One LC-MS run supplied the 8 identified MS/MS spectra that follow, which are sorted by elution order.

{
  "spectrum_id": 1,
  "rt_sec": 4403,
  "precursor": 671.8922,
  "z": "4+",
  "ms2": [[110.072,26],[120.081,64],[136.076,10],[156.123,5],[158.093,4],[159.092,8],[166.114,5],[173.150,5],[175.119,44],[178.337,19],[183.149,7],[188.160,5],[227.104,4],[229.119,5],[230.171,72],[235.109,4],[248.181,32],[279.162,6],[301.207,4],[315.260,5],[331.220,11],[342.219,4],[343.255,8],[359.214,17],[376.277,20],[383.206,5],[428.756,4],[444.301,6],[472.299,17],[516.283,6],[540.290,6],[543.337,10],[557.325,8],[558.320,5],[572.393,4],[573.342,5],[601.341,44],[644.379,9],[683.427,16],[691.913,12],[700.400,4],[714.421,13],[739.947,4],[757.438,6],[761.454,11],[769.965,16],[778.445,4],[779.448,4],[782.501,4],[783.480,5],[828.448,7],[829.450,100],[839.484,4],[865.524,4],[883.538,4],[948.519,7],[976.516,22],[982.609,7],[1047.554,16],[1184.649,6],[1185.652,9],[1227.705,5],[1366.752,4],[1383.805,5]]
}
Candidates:
1. (+229.16)-EIELDFAVPLK(+229.16)DVTVPERR, 99%
Molecular formula: C116[13C]8H204N28[15N]2O35
Cleavages seen: 13 of 18
Protein: Titin (TTN, Q8WZ42)
Precursor neutral mass: 2683.540 Da
Residues whose order the peaks leave open: P9-D12, T14-V15, P16-E17
What each peak is:
| m/z | ion |
|---|---|
| 829.450 | b5 |
| 230.171 | intact tag |
| 120.081 | immonium F |
| 601.341 | b3 |
| 175.119 | y1 |
| 976.516 | b6 |
| 472.299 | b2 |
| 359.214 | b1 |
| 769.965 | y11++ |
| 1047.554 | b7 |
| 683.427 | int(PLK(+229.16)D) |
| 714.421 | b4 |
| 331.220 | y2 |
| 761.454 | y11-NH3++ |
| 557.325 | y4 |
| 279.162 | y4++ |
| 444.301 | a2 |
| 540.290 | y4-NH3 |
| 757.438 | y6 |
| 166.114 | y2++ |
| 383.206 | int(PER) |
| 229.119 | int(LD) |
| 573.342 | a3 |
| 782.501 | int(PLK(+229.16)DV) |
| 428.756 | y7++ |
| 158.093 | y1-NH3 |
| 227.104 | int(PE) |
| 839.484 | y7-NH3 |

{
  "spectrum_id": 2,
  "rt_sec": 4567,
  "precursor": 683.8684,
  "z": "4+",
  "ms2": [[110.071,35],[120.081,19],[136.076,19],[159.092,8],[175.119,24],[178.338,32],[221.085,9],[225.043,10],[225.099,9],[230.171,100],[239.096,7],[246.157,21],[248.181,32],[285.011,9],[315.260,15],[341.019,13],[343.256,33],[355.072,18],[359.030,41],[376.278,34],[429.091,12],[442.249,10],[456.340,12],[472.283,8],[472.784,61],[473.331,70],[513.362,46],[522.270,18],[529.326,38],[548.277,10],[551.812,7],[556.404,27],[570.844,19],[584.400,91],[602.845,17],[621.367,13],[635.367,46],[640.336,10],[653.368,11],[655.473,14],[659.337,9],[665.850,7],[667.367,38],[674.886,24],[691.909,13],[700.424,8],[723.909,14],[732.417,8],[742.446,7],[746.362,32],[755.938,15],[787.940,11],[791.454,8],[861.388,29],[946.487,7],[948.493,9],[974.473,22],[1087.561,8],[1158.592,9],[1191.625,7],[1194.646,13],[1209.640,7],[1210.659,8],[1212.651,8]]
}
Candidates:
1. (+229.16)-QNK(+229.16)DLM(+15.99)ELQALIDSHFEAR, 99%
Molecular formula: C113[13C]8H196N30[15N]2O37S
Cleavages seen: 13 of 18
Protein: Troponin T, fast skeletal muscle (TNNT3, P45378)
Precursor neutral mass: 2731.444 Da
Residues whose order the peaks leave open: Q1-D4, S14-H15, F16-E17
What each peak is:
| m/z | ion |
|---|---|
| 230.171 | intact tag |
| 472.784 | b4++ |
| 529.326 | b5++ |
| 667.367 | b7++ |
| 110.071 | immonium H |
| 746.362 | y6 |
| 861.388 | y7 |
| 175.119 | y1 |
| 974.473 | y8 |
| 246.157 | y2 |
| 120.081 | immonium F |
| 522.270 | y4 |
| 602.845 | b6++ |
| 723.909 | b8++ |
| 787.940 | b9++ |
| 1158.592 | y10 |
| 700.424 | int(NK(+229.16)DL) |
| 1087.561 | y9 |

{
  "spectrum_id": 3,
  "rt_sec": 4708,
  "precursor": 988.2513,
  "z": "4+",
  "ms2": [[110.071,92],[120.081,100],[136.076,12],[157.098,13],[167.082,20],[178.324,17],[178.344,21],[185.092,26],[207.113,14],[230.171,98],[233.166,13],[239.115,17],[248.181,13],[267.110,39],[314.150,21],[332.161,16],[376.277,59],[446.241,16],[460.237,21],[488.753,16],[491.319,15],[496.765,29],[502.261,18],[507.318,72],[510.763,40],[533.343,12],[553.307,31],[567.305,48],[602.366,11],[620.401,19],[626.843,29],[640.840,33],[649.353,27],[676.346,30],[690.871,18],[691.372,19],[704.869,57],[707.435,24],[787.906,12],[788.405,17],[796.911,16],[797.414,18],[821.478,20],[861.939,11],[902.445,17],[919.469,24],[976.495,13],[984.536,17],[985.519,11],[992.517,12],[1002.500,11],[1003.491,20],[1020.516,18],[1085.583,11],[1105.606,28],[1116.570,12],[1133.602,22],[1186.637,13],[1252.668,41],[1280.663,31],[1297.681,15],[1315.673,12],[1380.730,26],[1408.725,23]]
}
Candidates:
1. (+229.16)-FRC(+57.02)PETLFQPSFIGMESAGIHETTYNSIMK(+229.16), 99%
Molecular formula: C171[13C]8H275N41[15N]2O51S3
Cleavages seen: 16 of 29
Precursor neutral mass: 3948.976 Da
Residues whose order the peaks leave open: F1-R2, C3-E5, P10-S11, F12-H21
What each peak is:
| m/z | ion |
|---|---|
| 120.081 | immonium F |
| 230.171 | intact tag |
| 110.071 | immonium H |
| 507.318 | y2 |
| 376.277 | y1 |
| 704.869 | b9++ |
| 567.305 | b7++ |
| 1252.668 | a8 |
| 510.763 | b6++ |
| 267.110 | int(HE) |
| 640.840 | b8++ |
| 1280.663 | b8 |
| 676.346 | b3-NH3 |
| 1105.606 | a7 |
| 1380.730 | a9 |
| 185.092 | int(PS) |
| 919.469 | b5 |
| 707.435 | y4 |
| 1408.725 | b9 |
| 1133.602 | b7 |
| 460.237 | b5++ |
| 314.150 | int(PSF-H2O) |
| 821.478 | y5 |
| 1003.491 | b6-NH3 |
| 167.082 | int(PS-H2O) |
| 620.401 | y3 |
| 797.414 | b11++ iso1 |
| 1020.516 | b6 |
| 902.445 | b5-NH3 |
| 788.405 | b11-NH3++ |
| 984.536 | y6 |
| 239.115 | int(HE-CO) |
| 796.911 | b11++ |
| 332.161 | int(PSF) |
| 1297.681 | y9-H2O |
| 1186.637 | y8 |
| 157.098 | int(PS-CO) |
| 1116.570 | b7-NH3 |
| 136.076 | immonium Y |
| 992.517 | a6 |
| 787.906 | b11-H2O++ |
| 1315.673 | y9 |
| 533.343 | b2 |
| 861.939 | b12-NH3++ |
| 1002.500 | b6-H2O |
| 1085.583 | y7 |

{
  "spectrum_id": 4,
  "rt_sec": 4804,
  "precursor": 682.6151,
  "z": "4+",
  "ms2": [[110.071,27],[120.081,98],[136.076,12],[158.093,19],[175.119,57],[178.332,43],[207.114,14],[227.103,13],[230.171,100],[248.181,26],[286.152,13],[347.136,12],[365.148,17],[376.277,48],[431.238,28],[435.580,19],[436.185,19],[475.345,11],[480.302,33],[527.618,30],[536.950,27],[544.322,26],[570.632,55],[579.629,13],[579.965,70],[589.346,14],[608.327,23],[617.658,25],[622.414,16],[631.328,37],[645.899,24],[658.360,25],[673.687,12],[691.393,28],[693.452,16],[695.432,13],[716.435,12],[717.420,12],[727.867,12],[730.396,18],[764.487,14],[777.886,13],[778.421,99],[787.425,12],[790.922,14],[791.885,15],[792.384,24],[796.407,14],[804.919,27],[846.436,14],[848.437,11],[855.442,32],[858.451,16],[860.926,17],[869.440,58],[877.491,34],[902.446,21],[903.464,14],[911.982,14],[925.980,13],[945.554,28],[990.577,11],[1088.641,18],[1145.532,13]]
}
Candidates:
1. (+229.16)-SERDEK(+229.16)EFEELVSFIQQR, 90%
Molecular formula: C114[13C]8H193N29[15N]2O39
Cleavages seen: 8 of 17
Protein: Titin (TTN, Q8WZ42)
Precursor neutral mass: 2726.431 Da
Residues whose order the peaks leave open: S1-E9
What each peak is:
| m/z | ion |
|---|---|
| 230.171 | intact tag |
| 778.421 | y6 |
| 120.081 | immonium F |
| 579.965 | b10+++ |
| 869.440 | b10++ |
| 175.119 | y1 |
| 877.491 | y7 |
| 691.393 | y5 |
| 431.238 | y3 |
| 804.919 | b9++ |
| 536.950 | b9+++ |
| 544.322 | y4 |
| 617.658 | b11+++ |
| 158.093 | y1-NH3 |
| 860.926 | b10-NH3++ |
| 796.407 | b9-NH3++ |
| 286.152 | y2-NH3 |
| 925.980 | b11++ |
| 990.577 | y8 |

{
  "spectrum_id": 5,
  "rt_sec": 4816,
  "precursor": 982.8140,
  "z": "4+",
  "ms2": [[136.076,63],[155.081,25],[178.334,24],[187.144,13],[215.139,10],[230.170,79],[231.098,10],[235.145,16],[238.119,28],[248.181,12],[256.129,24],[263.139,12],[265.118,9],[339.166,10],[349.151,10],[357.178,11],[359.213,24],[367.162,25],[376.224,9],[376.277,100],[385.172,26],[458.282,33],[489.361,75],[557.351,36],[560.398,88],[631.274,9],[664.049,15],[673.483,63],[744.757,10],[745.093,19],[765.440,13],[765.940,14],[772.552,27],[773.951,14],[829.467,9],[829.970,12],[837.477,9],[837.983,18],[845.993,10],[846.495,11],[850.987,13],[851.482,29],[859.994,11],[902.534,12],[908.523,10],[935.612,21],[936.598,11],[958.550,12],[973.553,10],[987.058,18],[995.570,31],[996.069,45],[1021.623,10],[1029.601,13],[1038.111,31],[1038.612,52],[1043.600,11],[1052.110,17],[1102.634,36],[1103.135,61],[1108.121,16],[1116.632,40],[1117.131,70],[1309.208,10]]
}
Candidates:
1. (+229.16)-EVVPRPRPGVTEATITGLEPGTEYTIYVIALK(+229.16), 90%
Molecular formula: C174[13C]8H297N41[15N]2O52
Cleavages seen: 14 of 31
Protein: Fibronectin (FN1, P02751)
Precursor neutral mass: 3927.227 Da
Residues whose order the peaks leave open: P4-E12, A13-T14, I15-G17, P20-I26
What each peak is:
| m/z | ion |
|---|---|
| 376.277 | y1 |
| 560.398 | y3 |
| 230.170 | intact tag |
| 489.361 | y2 |
| 1117.131 | b19++ iso1 |
| 136.076 | immonium Y |
| 673.483 | y4 |
| 996.069 | b17++ iso1 |
| 1116.632 | b19++ |
| 557.351 | b3 |
| 458.282 | b2 |
| 995.570 | b17++ |
| 851.482 | b14-NH3++ |
| 238.119 | int(PGT-H2O) |
| 772.552 | y5 |
| 385.172 | int(EPGT) |
| 155.081 | int(PG) |
| 359.213 | b1 |
| 256.129 | int(PGT) |
| 935.612 | y6 |
| 745.093 | b19+++ iso1 |
| 987.058 | b17-NH3++ |
| 1052.110 | b18++ |
| 235.145 | int(YV-CO) |
| 1108.121 | b19-NH3++ |
| 664.049 | b17+++ |
| 773.951 | b12++ |
| 765.940 | b12-NH3++ iso1 |
| 850.987 | b14-H2O++ |
| 187.144 | int(TI-CO) |
| 765.440 | b12-NH3++ |
| 263.139 | int(YV) |
| 958.550 | b16-NH3++ |
| 1043.600 | b18-NH3++ |
| 859.994 | b14++ |
| 231.098 | int(TE) |
| 744.757 | b19+++ |
| 215.139 | int(TI) |
| 265.118 | int(YT) |
| 376.224 | int(IYV) |

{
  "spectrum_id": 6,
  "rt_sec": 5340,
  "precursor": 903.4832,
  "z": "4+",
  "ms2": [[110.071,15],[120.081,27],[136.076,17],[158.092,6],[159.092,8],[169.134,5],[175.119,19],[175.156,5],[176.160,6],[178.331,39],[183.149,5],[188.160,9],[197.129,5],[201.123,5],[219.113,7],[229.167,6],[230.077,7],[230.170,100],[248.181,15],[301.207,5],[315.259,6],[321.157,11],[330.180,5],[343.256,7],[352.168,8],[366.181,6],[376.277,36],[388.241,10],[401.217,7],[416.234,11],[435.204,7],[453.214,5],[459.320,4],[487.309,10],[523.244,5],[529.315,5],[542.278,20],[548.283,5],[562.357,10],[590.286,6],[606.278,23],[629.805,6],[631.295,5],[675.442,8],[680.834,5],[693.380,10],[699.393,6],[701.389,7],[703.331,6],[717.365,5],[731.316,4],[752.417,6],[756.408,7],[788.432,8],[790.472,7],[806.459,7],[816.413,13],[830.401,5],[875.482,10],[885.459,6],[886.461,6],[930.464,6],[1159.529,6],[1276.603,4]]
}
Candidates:
1. (+229.16)-NM(+15.99)DPLNDNVTSLLNASSDK(+229.16)FVADLWK(+229.16), 90%
Molecular formula: C151[13C]12H259N36[15N]3O50S
Cleavages seen: 9 of 25
Protein: Myosin-11 (MYH11, P35749)
Precursor neutral mass: 3609.904 Da
Residues whose order the peaks leave open: N1-D3, D7-N8, V9-A22
What each peak is:
| m/z | ion |
|---|---|
| 230.170 | intact tag |
| 376.277 | y1 |
| 120.081 | immonium F |
| 606.278 | b3 |
| 542.278 | b3-CH4SO |
| 816.413 | b5 |
| 562.357 | y2 |
| 159.092 | immonium W |
| 675.442 | y3 |
| 790.472 | y4 |
| 703.331 | b4 |
| 1159.529 | b8 |
| 930.464 | b6 |
| 752.417 | b5-CH4SO |

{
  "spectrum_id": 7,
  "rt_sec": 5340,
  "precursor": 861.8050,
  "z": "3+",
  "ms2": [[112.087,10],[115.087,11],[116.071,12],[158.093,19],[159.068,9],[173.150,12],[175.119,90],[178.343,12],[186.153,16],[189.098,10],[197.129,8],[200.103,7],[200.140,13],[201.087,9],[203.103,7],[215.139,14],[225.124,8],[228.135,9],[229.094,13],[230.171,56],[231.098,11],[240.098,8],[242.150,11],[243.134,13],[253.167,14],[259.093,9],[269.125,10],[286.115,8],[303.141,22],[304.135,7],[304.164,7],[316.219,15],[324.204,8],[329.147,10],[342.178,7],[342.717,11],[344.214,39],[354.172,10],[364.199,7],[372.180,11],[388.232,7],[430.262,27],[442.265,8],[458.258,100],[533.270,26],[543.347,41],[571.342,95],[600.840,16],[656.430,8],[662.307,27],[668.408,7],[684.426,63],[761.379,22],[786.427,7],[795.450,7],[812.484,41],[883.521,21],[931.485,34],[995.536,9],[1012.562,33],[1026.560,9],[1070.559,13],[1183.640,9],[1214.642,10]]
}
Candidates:
1. (+229.16)-NNLLQAELEELRAVVEQTER, 99%
Molecular formula: C107[13C]4H188N31[15N]O38
Cleavages seen: 14 of 19
Precursor neutral mass: 2582.393 Da
Residues whose order the peaks leave open: L8-E10, L11-R12, A13-V14, Q17-T18
What each peak is:
| m/z | ion |
|---|---|
| 458.258 | b2 |
| 571.342 | b3 |
| 175.119 | y1 |
| 684.426 | b4 |
| 230.171 | intact tag |
| 812.484 | b5 |
| 543.347 | a3 |
| 344.214 | b1 |
| 931.485 | y8 |
| 1012.562 | b7 |
| 662.307 | y5 |
| 430.262 | a2 |
| 533.270 | y4 |
| 761.379 | y6 |
| 883.521 | b6 |
| 158.093 | y1-NH3 |
| 600.840 | y10++ |
| 316.219 | a1 |
| 215.139 | int(EL-CO) |
| 243.134 | int(EL) |
| 200.140 | int(NL-CO) |
| 1070.559 | y9-NH3 |
| 372.180 | int(ELE) |
| 242.150 | int(LQ) |
| 231.098 | int(TE) |
| 112.087 | immonium R-NH3 |
| 329.147 | int(QAE) |
| 228.135 | int(NL) |
| 995.536 | b7-NH3 |
| 201.087 | int(AE) |
| 1183.640 | y10-NH3 |
| 259.093 | int(EE) |
| 225.124 | int(EL-H2O) |
| 656.430 | a4 |
| 200.103 | int(QA) |
| 304.164 | y2 |
| 786.427 | y13++ |
| 795.450 | b5-NH3 |
| 203.103 | int(TE-CO) |

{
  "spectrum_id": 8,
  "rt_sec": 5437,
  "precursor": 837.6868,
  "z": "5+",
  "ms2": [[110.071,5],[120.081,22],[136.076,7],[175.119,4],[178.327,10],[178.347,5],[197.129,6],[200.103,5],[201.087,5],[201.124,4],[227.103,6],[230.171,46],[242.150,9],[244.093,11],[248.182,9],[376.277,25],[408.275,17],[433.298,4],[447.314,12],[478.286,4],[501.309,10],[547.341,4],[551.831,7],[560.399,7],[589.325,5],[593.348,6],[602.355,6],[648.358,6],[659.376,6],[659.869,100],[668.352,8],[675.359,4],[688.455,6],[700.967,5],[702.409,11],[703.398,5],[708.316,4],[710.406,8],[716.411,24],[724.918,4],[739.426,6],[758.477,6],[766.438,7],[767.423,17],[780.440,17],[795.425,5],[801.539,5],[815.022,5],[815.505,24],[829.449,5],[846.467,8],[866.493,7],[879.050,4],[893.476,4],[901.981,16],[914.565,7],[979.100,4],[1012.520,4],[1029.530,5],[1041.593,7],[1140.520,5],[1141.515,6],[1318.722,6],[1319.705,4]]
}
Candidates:
1. (+229.16)-K(+229.16)LDGETTDLQDQIAELQAQIDELK(+229.16)LQLAK(+229.16), 99%
Molecular formula: C173[13C]16H319N41[15N]4O59
Cleavages seen: 18 of 28
Protein: Myosin-10 (MYH10, P35580)
Precursor neutral mass: 4183.398 Da
Residues whose order the peaks leave open: K1-D3, G4-E5, D11-Q12, I13-Q17, E22-K24
What each peak is:
| m/z | ion |
|---|---|
| 659.869 | b8++ |
| 230.171 | intact tag |
| 376.277 | y1 |
| 716.411 | b9++ |
| 408.275 | b3++ |
| 780.440 | b10++ |
| 901.981 | b12++ |
| 447.314 | y2 |
| 244.093 | int(QD) |
| 501.309 | b5++ |
| 242.150 | int(LQ) |
| 560.399 | y3 |
| 914.565 | y12++ |
| 551.831 | b6++ |
| 758.477 | y9++ |
| 593.348 | b7-H2O++ |
| 602.355 | b7++ |
| 1318.722 | b8 |
| 688.455 | y4 |
| 201.087 | int(AE) |
| 700.967 | y8++ |
| 815.022 | y10++ |
| 801.539 | y5 |
| 200.103 | int(QA) |
| 893.476 | b12-NH3++ |
| 879.050 | y11++ |

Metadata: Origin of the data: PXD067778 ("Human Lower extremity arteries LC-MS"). Origin (species): Homo sapiens. The study screens proteins in lower extremity arteries from patients with type 2 diabetes and from non-diabetic controls to find therapeutic targets for diabetic vascular complications. Three diabetic and three control artery samples, obtained at amputation, were labelled with a 6-plex TMT and measured together in repeated injections. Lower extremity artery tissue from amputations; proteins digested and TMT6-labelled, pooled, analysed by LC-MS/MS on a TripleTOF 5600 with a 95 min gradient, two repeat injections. Experimental condition: material: lower extremity artery. The enzyme used for digestion was trypsin. Fragmentation was carried out by HCD, with TripleTOF 5600 as the instrument.